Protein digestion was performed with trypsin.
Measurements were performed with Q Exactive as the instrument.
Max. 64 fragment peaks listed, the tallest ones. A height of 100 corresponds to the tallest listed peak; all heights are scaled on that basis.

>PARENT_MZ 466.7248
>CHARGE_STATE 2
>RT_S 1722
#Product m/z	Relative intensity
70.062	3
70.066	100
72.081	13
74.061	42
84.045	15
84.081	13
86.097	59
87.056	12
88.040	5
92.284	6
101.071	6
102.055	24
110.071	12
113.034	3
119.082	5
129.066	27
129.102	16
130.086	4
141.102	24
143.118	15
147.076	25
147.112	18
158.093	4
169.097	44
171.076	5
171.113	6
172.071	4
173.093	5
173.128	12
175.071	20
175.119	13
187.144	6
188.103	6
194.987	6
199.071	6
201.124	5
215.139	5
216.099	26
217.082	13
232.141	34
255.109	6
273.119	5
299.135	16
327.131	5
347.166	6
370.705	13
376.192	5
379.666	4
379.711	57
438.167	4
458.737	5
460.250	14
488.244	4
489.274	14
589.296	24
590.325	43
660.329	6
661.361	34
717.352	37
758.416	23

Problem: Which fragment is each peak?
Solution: y1 +R at 175.119 | y2 +G at 232.141 | y3 +D at 347.166 | y4 +L at 460.250 | y5 +E at 589.296 | y6 +A at 660.329 | y7 +G at 717.352 | b2 +TN at 216.099 | b3 +G at 273.119 | y1-NH3 at 158.093 | b2-NH3 at 199.071 | b3-H2O at 255.109 | b4-NH3 at 327.131 | a1 at 74.061 | a2 at 188.103 | Imm-E-H2O at 84.045 | Imm-L/I at 86.097 | Imm-N at 87.056 | Imm-D at 88.040 | Imm-E at 102.055

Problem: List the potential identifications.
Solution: TNGAELDGR (prob. 99%)

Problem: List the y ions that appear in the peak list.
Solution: y1, y2, y3, y4, y5, y6 and y7.